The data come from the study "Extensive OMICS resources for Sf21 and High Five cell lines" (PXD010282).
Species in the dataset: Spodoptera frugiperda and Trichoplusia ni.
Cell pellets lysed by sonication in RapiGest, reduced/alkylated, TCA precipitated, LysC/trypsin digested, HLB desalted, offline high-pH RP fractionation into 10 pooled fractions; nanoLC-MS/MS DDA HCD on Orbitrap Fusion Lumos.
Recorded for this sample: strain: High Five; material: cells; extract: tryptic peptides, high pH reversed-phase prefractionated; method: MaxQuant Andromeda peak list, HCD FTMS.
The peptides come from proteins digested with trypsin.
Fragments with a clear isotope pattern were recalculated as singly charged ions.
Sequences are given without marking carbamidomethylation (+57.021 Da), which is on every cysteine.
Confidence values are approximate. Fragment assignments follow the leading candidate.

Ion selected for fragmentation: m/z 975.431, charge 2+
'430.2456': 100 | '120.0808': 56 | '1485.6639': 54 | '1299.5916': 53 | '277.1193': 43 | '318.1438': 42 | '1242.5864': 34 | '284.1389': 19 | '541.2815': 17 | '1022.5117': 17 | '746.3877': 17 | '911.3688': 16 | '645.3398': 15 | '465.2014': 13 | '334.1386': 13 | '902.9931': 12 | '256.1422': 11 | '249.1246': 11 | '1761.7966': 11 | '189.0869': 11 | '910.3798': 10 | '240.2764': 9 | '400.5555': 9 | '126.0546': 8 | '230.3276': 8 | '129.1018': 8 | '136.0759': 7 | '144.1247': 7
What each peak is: immonium F = 120.0808 | y1-H2O = 129.1018 | immonium Y = 136.0759 | b2 = 189.0869 | TF internal = 249.1246 | FE internal = 277.1193 | PW internal = 284.1389 | b3-H2O = 318.1438 | y3 = 430.2456 | b4 = 465.2014 | y4-NH3 = 541.2815 | y5 = 645.3398 | y6 = 746.3877 | b9-H2O = 910.3798 | y8 = 1022.5117 | y10 = 1242.5864 | y11 = 1299.5916 | y13 = 1485.6639 | y15 = 1761.7966
Best hit: STFEGEGGYFETSQPWK
How sure: 0.99
Close rivals: none
Theoretical neutral mass: 1948.8479 Da | Share of listed intensity explained: 85% | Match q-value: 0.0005 | Species: Trichoplusia ni | Observed mass: 1948.847 Da | Peptide ends: one end was not made by the enzyme | Order taken from the database: S1-T2, F3-E4, G5-E6, G8-Y9, F10-E11, S13-Q14, P15-K17